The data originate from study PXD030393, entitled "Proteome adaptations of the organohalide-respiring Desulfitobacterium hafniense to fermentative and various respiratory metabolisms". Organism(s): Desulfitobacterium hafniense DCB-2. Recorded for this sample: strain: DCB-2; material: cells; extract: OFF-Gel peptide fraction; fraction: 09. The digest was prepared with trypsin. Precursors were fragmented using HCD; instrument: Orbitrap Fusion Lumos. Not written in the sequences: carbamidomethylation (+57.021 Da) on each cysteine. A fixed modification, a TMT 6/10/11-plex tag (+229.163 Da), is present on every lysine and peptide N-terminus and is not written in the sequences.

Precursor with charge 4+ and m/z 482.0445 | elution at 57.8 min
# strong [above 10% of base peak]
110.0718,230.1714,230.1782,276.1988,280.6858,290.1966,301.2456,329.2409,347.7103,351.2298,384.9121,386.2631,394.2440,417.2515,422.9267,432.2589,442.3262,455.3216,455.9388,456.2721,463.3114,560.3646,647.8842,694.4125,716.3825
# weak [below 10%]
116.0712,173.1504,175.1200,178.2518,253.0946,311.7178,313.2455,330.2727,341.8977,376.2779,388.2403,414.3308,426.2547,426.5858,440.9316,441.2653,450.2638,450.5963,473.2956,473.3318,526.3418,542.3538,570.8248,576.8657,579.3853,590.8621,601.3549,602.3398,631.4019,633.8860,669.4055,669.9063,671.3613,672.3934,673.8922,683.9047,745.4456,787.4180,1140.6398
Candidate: VLHDKENAPKS
ID confidence: very strong, 99%
Modified residues: only the fixed ones; Chemical formula: C77[13C]12H148N19[15N]3O24; Precursor mass error: +7.2 ppm; Explained intensity: 76%; Order taken from the database: K10-S11
Marked peaks: 463.3114 is y2; 560.3646 is y3; 280.6858 is y3(2+); 631.4019 is y4; 745.4456 is y5; 673.8922 is y8(2+); 329.2409 is b1; 442.3262 is b2; 579.3853 is b3; 290.1966 is b3(2+); 694.4125 is b4; 347.7103 is b4(2+); 526.3418 is b5(2+); 351.2298 is b5(3+); 590.8621 is b6(2+); 394.2440 is b6(3+); 647.8842 is b7(2+); 432.2589 is b7(3+); 455.9388 is b8(3+); 542.3538 is y3-H2O; 301.2456 is a1; 414.3308 is a2; 253.0946 is internal HD; 455.3216 is internal PK; 473.2956 is internal DK; 601.3549 is internal KEN; 602.3398 is internal DKE; 672.3934 is internal KENA; 716.3825 is internal DKEN; 110.0718 is imm. H; 230.1714 is tag ion; 456.2721 is b8(3+)+i